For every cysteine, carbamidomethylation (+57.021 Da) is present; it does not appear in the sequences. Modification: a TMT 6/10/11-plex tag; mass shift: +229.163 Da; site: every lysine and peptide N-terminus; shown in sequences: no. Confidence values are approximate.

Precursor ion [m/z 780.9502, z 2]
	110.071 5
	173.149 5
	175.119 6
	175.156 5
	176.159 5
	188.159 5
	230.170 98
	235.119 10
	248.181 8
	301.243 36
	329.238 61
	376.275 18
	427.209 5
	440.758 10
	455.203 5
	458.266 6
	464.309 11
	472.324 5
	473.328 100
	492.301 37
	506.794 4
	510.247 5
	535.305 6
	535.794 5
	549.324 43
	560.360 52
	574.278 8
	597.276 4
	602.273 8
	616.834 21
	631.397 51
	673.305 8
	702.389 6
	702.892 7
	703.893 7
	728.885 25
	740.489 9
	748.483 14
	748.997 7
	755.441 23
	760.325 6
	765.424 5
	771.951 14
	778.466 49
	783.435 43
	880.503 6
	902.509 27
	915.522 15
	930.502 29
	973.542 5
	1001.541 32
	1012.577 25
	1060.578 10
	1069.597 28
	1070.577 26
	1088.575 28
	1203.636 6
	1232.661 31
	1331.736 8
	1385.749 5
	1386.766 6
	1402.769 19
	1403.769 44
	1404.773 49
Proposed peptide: VYGPHFASPK
Conf.: 99%
Share of listed intensity explained: 73%
Bond coverage: 9 of 9
Protein: Glutathione S-transferase F9 (GSTF9, O80852)
Residues: 5-14
Precursor neutral mass: 1559.886 Da
Residues the ladder does not order: none
Ion assignments:
	110.071 5 <imm H>
	173.149 5 <none>
	175.119 6 <none>
	175.156 5 <none>
	176.159 5 <none>
	188.159 5 <none>
	230.170 98 <cleaved tag>
	235.119 10 <int. PH>
	248.181 8 <none>
	301.243 36 <a1>
	329.238 61 <b1>
	376.275 18 <y1>
	427.209 5 <none>
	440.758 10 <none>
	455.203 5 <int. YGPH>
	458.266 6 <y6++>
	464.309 11 <a2>
	472.324 5 <none>
	473.328 100 <y2>
	492.301 37 <b2>
	506.794 4 <y7++>
	510.247 5 <none>
	535.305 6 <y8++>
	535.794 5 <none>
	549.324 43 <b3>
	560.360 52 <y3>
	574.278 8 <none>
	597.276 4 <none>
	602.273 8 <none>
	616.834 21 <y9++>
	631.397 51 <y4>
	673.305 8 <none>
	702.389 6 <none>
	702.892 7 <none>
	703.893 7 <none>
	728.885 25 <none>
	740.489 9 <none>
	748.483 14 <none>
	748.997 7 <none>
	755.441 23 <a5>
	760.325 6 <none>
	765.424 5 <b5-H2O>
	771.951 14 <precursor-H2O++>
	778.466 49 <y5>
	783.435 43 <b5>
	880.503 6 <none>
	902.509 27 <a6>
	915.522 15 <y6>
	930.502 29 <b6>
	973.542 5 <a7>
	1001.541 32 <b7>
	1012.577 25 <y7>
	1060.578 10 <a8>
	1069.597 28 <y8>
	1070.577 26 <none>
	1088.575 28 <b8>
	1203.636 6 <none>
	1232.661 31 <y9>
	1331.736 8 <none>
	1385.749 5 <none>
	1386.766 6 <none>
	1402.769 19 <none>
	1403.769 44 <none>
	1404.773 49 <none>

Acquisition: The biological source of the sample is Arabidopsis thaliana. Sample details: material: seedling. Proteins were subjected to digestion with trypsin. Tandem mass spectra were obtained on Q Exactive by means of HCD fragmentation.